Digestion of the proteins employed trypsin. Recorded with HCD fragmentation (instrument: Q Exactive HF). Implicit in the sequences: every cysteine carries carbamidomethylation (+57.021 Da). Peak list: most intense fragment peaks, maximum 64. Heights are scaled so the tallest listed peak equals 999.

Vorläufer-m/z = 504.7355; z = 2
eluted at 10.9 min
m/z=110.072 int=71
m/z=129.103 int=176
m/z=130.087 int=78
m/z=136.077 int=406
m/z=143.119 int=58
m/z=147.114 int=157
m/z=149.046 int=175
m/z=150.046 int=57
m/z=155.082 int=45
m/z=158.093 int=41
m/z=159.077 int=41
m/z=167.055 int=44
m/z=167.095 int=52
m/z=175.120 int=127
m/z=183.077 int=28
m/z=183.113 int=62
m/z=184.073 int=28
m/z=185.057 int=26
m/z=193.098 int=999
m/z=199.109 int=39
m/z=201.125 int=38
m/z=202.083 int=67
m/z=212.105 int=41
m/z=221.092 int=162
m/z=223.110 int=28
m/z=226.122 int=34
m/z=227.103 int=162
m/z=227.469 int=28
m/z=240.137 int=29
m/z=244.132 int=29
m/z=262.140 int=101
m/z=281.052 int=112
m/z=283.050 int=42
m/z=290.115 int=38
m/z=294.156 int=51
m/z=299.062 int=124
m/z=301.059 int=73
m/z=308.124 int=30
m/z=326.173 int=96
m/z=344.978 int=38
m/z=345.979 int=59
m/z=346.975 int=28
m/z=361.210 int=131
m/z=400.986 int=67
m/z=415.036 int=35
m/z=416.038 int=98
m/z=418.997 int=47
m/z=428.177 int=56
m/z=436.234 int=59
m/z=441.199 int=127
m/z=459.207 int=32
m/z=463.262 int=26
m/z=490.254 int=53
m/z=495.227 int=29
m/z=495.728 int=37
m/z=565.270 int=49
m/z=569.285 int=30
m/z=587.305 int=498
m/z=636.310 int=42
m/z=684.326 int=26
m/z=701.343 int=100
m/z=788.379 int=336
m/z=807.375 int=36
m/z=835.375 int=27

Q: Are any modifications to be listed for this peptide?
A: Negative.

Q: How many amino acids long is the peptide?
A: 9 residues long.

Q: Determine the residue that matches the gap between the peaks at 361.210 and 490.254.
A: The observed gap, 129.044, agrees with the residue mass of glutamate (E), 129.043.

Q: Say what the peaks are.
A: {"147.11": "y1", "262.14": "y2", "361.21": "y3", "490.25": "y4", "587.31": "y5", "294.16": "y5(2+)", "701.34": "y6", "788.38": "y7", "221.09": "b2", "308.12": "b3", "129.10": "y1-H2O", "130.09": "y1-NH3", "244.13": "y2-H2O", "684.33": "y6-NH3", "290.12": "b3-H2O", "193.10": "a2", "495.73": "p-H2O(2+)", "184.07": "internal SN-H2O", "199.11": "internal PE-CO", "202.08": "internal SN", "212.11": "internal NP", "227.10": "internal PE", "326.17": "internal PEV", "428.18": "internal SNPE", "441.20": "internal PEVD", "136.08": "imm. Y"}

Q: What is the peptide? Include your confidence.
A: {"GYSNPEVDK": 0.99}

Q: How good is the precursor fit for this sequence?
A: Expected m/z 504.7353; deviation +0.5 ppm.